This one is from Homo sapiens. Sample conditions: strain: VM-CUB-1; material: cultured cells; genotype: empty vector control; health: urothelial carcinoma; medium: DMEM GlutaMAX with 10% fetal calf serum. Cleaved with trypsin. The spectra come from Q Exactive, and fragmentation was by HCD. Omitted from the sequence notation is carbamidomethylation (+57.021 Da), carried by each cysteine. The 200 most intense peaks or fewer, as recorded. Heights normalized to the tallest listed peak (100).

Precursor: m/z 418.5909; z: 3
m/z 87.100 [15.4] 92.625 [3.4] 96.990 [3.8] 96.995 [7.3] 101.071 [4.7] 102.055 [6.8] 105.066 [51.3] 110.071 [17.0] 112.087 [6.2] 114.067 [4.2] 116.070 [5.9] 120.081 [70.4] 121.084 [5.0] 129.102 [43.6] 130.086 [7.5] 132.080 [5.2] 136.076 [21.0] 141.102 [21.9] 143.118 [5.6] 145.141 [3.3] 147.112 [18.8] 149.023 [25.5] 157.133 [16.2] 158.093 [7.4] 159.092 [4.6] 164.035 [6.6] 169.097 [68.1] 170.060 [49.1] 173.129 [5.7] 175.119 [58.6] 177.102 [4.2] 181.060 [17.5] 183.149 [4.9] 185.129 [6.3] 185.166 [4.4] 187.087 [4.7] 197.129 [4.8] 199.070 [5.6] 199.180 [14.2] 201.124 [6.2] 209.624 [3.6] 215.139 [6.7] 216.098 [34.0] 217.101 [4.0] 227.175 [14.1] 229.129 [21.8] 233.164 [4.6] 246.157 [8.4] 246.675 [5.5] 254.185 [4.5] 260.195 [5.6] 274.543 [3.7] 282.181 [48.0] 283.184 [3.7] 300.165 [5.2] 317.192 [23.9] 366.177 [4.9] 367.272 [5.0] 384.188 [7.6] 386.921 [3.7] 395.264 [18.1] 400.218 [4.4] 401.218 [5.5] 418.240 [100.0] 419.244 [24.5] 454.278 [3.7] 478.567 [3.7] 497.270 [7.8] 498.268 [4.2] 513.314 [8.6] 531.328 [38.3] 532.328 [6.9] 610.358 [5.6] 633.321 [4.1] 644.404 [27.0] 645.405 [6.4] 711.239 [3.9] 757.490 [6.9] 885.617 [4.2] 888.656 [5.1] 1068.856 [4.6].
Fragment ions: 175.12 -> y1 +R, 246.16 -> y2 +A, 317.19 -> y3 +A, 209.62 -> y4²⁺ +T, 531.33 -> y5 +L, 644.40 -> y6 +L, 757.49 -> y7 +L, 216.10 -> b2 +SQ, 384.19 -> b4 +PA, 497.27 -> b5 +I, 610.36 -> b6 +L, 158.09 -> y1-NH3, 229.13 -> y2-NH3, 300.17 -> y3-NH3, 401.22 -> y4-NH3, 513.31 -> y5-H2O, 199.07 -> b2-NH3, 366.18 -> b4-H2O, 282.18 -> int(PAI), 395.26 -> int(PAIL), 101.07 -> Imm-Q, 112.09 -> Imm-R-NH3, 217.10 -> b2+i, 283.18 -> int(PAI)+i, 532.33 -> y5+i, 645.41 -> y6+i
Top hit: SQPAILLLTAAR
Probability correct: 99%
Next best: nothing close
Formula: C56H100N16O16
Calculated monoisotopic mass: 1252.7503 Da
Error: +0.4 ppm
Matched intensity: 33%
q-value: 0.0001
Protein match: Torsin-1A-interacting protein 1 (TOR1AIP1, Q5JTV8)
Residues: 405-416
Neutral mass: 1252.751 Da
Residues whose order the peaks leave open: S1-Q2, P3-A4